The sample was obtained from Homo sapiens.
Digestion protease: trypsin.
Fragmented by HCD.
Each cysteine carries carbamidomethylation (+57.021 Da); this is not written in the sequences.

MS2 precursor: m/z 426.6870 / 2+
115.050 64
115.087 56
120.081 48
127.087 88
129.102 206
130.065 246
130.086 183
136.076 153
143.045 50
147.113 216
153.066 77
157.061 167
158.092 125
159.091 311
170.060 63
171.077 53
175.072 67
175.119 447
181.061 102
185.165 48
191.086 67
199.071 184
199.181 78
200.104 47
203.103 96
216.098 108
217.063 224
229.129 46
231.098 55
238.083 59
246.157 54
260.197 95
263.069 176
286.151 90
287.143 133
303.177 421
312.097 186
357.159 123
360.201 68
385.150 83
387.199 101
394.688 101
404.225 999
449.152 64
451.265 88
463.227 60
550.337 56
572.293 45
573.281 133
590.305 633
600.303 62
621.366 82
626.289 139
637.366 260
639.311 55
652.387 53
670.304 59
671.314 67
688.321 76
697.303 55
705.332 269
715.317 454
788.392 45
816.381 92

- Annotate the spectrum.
  175.119  y1
246.157  y2
303.177  y3
404.225  y4
590.305  y5
705.332  y6
263.069  b2
449.152  b3
158.092  y1-17
229.129  y2-17
286.151  y3-17
387.199  y4-17
572.293  y5-18
573.281  y5-17
287.143  y5-17^2
199.071  b2-64
385.150  b3-64
394.688  prec-64^2
159.091  immonium W

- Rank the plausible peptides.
  - M(+15.99)DWTGAR [99%]

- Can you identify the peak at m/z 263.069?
  At m/z 263.069 the ion is b2, which denotes the first 2 residues (MD), charge 1+.